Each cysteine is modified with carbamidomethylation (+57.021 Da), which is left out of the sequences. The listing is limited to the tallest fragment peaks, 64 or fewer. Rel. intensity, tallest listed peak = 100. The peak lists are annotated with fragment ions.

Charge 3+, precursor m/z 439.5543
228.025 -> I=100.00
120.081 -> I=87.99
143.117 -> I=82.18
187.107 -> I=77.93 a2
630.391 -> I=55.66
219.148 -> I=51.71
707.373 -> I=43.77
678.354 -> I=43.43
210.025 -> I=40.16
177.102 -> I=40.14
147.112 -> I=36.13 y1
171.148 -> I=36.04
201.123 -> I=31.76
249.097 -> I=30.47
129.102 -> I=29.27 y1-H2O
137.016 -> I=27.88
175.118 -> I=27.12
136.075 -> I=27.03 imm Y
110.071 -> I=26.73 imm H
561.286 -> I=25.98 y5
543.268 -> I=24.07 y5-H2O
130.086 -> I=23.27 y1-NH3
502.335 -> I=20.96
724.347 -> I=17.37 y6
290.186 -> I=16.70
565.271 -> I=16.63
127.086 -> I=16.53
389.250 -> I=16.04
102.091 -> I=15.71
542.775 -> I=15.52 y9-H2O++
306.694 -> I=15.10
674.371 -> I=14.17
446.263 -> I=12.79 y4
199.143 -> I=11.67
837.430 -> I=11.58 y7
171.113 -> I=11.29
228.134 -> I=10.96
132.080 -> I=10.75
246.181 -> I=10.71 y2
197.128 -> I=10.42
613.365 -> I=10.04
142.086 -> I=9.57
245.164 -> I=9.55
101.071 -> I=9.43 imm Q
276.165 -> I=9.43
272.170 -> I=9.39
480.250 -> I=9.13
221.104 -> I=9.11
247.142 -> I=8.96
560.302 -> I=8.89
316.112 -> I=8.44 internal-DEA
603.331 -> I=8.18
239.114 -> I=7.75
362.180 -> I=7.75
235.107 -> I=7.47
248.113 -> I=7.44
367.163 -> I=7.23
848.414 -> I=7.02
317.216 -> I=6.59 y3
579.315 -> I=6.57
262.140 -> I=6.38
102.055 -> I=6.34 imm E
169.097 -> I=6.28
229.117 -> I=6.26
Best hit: DVQHIYDEAVK
Certainty: secure, 99%
PTMs: none
Molecular formula: C58H89N15O20
Calculated mass: 1315.6408 Da
Matched intensity: 26%
Bonds covered: 7 of 10
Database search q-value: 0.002
Source protein: 4-hydroxyphenylpyruvate dioxygenase (hpd, Q76NV5)
Observed mass: 1315.641 Da

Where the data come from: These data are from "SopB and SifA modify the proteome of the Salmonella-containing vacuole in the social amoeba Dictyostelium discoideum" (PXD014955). Organisms in this study: Dictyostelium discoideum and Salmonella enterica subsp. enterica serovar Typhimurium str. 14028S. The digestion used trypsin. Instrument: Q Exactive; fragmentation: HCD.